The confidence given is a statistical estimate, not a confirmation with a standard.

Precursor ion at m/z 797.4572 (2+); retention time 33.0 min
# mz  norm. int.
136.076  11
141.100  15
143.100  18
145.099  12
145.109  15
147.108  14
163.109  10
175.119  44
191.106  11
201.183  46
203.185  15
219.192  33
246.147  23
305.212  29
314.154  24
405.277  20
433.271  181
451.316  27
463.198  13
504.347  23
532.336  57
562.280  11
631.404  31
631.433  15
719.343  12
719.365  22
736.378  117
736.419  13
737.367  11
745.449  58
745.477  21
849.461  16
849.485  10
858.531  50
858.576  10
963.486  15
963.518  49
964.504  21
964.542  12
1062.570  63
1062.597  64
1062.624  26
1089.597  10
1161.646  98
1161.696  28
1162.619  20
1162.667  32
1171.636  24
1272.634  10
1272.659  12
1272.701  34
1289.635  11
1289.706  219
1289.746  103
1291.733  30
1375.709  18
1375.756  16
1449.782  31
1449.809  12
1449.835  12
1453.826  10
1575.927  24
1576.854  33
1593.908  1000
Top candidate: [iTRAQ8plex]-QVVNIPSFMVR
Assignment confidence: very high
Chemical formula: C65[13C]7H120N19[15N]O18S | Calculated monoisotopic mass: 1592.9015 Da | Precursor mass error: -1.1 ppm | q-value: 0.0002 | Measured neutral mass: 1592.900 Da
Peak identities: y1 at 175.119; whole tag at 305.212; a1 at 405.277; b1 at 433.271; PSFM internal at 463.198; a2 at 504.347; b2 at 532.336; b3 at 631.404; y6 at 736.378; b4 at 745.449; y7 at 849.461; b5 at 858.531; y9 at 1062.570; y10 at 1161.646; precursor at 1593.908

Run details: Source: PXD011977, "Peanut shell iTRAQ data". The sample is from Arachis hypogaea. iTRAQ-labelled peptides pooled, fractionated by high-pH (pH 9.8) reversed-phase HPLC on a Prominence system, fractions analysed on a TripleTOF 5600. Recorded for this sample: run type: fraction series; material: shell; extract: high-pH reversed-phase peptide fraction; itraq channels: mixed treatment conditions. Digested with trypsin. The mass spectrometer was TripleTOF 5600.